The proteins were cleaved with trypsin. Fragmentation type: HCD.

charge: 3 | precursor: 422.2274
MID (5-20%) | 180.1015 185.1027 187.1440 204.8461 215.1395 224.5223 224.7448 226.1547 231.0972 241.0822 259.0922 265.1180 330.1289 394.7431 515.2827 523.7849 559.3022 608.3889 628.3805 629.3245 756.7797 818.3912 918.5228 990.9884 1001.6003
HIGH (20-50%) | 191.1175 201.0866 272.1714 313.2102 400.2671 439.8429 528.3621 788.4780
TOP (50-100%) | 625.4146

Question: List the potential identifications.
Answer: FAEEYPKKPR
Assignment confidence: 0.99
Other contenders: none in contention

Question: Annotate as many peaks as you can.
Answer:
272.1714: y2
400.2671: y3
528.3621: y4
625.4146: y5
313.2102: y5^2
788.4780: y6
394.7431: y6^2
523.7849: y8^2
559.3022: y9^2
608.3889: y5-17
191.1175: a2
201.0866: internal-AE
226.1547: internal-PK
231.0972: internal-EE-28
241.0822: internal-EE-18
259.0922: internal-EE
330.1289: internal-AEE

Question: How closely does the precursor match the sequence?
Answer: By calculation the m/z is 422.2277, which means an error of -0.6 ppm.

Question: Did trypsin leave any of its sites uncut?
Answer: 1 skipped, after K7.